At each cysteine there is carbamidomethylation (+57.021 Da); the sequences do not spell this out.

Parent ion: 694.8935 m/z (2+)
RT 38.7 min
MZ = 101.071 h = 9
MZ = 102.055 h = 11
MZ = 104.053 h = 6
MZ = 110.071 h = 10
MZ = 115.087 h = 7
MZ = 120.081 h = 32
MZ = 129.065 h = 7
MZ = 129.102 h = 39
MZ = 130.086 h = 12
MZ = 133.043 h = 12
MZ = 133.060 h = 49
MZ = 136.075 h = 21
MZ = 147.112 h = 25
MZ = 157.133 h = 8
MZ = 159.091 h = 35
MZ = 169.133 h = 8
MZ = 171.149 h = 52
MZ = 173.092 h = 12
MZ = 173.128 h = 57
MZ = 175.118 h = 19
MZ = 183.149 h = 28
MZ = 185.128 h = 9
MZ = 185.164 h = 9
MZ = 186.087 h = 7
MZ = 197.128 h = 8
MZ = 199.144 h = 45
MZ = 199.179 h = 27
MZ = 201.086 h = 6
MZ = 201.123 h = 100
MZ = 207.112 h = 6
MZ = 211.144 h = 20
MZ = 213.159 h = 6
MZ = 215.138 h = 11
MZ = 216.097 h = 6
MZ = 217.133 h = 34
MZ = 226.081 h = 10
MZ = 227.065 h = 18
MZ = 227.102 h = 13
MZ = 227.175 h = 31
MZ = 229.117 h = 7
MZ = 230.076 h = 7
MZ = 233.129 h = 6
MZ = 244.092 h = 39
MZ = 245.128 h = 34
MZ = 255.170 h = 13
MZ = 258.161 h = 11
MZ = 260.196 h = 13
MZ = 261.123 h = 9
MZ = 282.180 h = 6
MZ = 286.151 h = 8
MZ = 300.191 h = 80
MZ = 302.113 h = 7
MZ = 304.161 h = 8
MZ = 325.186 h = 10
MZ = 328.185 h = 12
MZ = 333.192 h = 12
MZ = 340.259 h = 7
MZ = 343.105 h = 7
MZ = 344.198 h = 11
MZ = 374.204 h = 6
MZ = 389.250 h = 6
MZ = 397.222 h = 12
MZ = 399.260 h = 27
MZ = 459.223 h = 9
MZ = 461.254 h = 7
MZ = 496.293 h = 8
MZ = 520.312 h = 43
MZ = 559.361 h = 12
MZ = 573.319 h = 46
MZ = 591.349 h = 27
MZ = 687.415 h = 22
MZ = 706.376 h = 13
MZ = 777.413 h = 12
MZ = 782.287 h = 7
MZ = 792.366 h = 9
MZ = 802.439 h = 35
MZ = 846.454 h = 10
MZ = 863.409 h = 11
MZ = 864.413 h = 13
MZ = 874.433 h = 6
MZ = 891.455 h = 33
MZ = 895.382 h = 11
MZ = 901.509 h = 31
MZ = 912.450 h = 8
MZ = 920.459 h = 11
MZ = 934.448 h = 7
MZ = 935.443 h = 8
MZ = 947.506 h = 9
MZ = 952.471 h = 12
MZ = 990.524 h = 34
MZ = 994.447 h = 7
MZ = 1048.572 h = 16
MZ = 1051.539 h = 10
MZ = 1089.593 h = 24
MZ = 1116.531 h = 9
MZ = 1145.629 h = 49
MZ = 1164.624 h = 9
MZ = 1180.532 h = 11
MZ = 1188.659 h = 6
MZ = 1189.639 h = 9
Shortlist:
1. SLVVVNADAPYIK, very strong, 99%
Modifications: none
Molecular formula: C64H105N15O19
Mass error: +1.0 ppm
Bonds covered: 10 of 12
Order not shown by the fragments: S1-L2, P10-Y11
Annotated peaks:
ion	m/z
b2	201.123
b3	300.191
a2	173.128
y4	520.312
y1-H2O	129.102
y9	990.524
y8	891.455
b4	399.260
y5	591.349
y1	147.112
y10	1089.593
immonium Y	136.075
y6	706.376
y2	260.196
y7	777.413
y1-NH3	130.086
int. PYI	374.204
y11	1188.659
b3-H2O	282.180
y8-NH3	874.433
Another precursor seems to contribute: DQPFVDQGLLTR, charge 2, m/z 694.86; its peaks: y1 175.118, b2 244.092, y3 389.250, y6 687.415, y7 802.439, y8 901.509, y9 1048.572, y10 1145.629

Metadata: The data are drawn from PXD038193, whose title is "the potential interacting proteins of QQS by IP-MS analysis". The origin of the sample is Arabidopsis thaliana. Sample conditions: material: anthers; time: flower stage 12-15; genotype: QQS overexpression (35S:QQS-Flag); extract: anti-FLAG immunoprecipitation. The protease used was trypsin. Instrument used: LTQ. Fragmentation used: HCD.